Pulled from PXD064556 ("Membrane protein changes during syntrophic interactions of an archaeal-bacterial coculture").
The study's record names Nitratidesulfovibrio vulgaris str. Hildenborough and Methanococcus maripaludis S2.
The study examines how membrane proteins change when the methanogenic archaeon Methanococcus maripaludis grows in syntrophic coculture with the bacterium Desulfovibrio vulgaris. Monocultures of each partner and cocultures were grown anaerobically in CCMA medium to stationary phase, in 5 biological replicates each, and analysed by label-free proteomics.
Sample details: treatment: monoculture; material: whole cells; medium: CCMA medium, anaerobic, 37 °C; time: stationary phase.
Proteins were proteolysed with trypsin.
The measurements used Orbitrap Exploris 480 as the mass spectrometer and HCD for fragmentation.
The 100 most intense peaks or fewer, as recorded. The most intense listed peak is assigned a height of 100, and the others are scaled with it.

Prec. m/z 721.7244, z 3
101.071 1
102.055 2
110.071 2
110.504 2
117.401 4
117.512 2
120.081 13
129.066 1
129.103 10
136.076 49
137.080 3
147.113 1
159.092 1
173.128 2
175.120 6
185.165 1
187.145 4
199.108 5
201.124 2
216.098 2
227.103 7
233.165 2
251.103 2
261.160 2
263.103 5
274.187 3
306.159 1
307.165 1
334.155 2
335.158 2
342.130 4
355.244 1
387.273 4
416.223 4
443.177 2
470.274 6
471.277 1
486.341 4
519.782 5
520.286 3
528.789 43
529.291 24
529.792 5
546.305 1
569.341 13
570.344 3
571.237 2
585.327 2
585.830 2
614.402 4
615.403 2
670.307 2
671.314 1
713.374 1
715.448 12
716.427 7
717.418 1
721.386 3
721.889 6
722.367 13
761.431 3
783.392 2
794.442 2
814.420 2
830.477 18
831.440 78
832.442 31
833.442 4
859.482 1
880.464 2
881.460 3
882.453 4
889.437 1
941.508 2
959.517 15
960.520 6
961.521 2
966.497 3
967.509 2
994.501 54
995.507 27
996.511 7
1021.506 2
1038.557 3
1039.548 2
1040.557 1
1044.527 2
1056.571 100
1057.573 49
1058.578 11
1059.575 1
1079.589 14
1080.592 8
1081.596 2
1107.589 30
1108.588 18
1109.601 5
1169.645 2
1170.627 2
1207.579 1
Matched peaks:
| m/z | ion |
|---|---|
| 175.120 | y1 |
| 274.187 | y2 |
| 387.273 | y3 |
| 486.341 | y4 |
| 614.402 | y5 |
| 715.448 | y6 |
| 830.477 | y7 |
| 959.517 | y8 |
| 1056.571 | y9 |
| 528.789 | y9^2 |
| 1169.645 | y10 |
| 585.327 | y10^2 |
| 355.244 | b3 |
| 470.274 | b4 |
| 569.341 | b5 |
| 831.440 | b7 |
| 416.223 | b7^2 |
| 994.501 | b8 |
| 1107.589 | b9 |
| 941.508 | y8-H2O |
| 1038.557 | y9-H2O |
| 519.782 | y9-H2O^2 |
| 120.081 | b2-NH3^2 |
| 814.420 | b7-NH3 |
| 1079.589 | a9 |
| 199.108 | int PE-CO |
| 227.103 | int PE |
| 263.103 | int FD |
| 342.130 | int PED |
| 443.177 | int PEDT |
| 571.237 | int PEDTQ |
| 670.307 | int PEDTQV |
| 101.071 | immonium Q |
| 102.055 | immonium E |
| 136.076 | immonium Y |
| 137.080 | immonium Y M+1 |
| 471.277 | b4 M+1 |
| 520.286 | y9-H2O^2 M+1 |
| 529.291 | y9^2 M+1 |
| 529.792 | y9^2 M+2 |
| 570.344 | b5 M+1 |
| 585.830 | y10^2 M+1 |
| 615.403 | y5 M+1 |
| 671.314 | int PEDTQV M+1 |
| 832.442 | b7 M+1 |
| 833.442 | b7 M+2 |
| 960.520 | y8 M+1 |
| 961.521 | y8 M+2 |
| 995.507 | b8 M+1 |
| 996.511 | b8 M+2 |
| 1057.573 | y9 M+1 |
| 1058.578 | y9 M+2 |
| 1059.575 | y9 M+3 |
| 1080.592 | a9 M+1 |
| 1081.596 | a9 M+2 |
| 1108.588 | b9 M+1 |
| 1109.601 | b9 M+2 |
First choice: RVVDVFDYLPEDTQVLVR (99%)
Modifications: none | Theoretical neutral mass: 2162.1372 Da | Error: +6.6 ppm | Bond coverage: 14 of 17 | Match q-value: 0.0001 | Organism: Methanococcus maripaludis